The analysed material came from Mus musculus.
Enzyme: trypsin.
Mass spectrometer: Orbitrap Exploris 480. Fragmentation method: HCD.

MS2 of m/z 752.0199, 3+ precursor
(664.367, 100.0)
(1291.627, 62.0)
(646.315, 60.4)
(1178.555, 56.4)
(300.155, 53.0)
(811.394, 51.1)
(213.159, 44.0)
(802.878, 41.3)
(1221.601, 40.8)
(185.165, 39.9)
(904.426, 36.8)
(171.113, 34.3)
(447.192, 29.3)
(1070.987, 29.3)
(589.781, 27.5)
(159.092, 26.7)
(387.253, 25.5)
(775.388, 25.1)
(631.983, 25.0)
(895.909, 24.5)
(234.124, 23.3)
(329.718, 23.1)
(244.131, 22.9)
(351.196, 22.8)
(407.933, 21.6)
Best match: LGEM[Oxidation]WNNTAADDKQPYEKK (0.90)
Modifications: oxidation on M4 | Molecular formula: C97H148N26O34S | Monoisotopic mass: 2253.0372 Da | Error: +0.3 ppm | Explained intensity: 49% | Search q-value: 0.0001 | Taxon: Mus musculus
Marked peaks:
- imm(W), 159.092
- b_2, 171.113
- int(DK), 244.131
- b_3, 300.155
- b_4, 447.192
- y_5, 664.367
- y_14-17(2+), 802.878
- y_14(2+), 811.394
- y_15(2+), 904.426
- y_18(2+), 1070.987
- y_10, 1221.601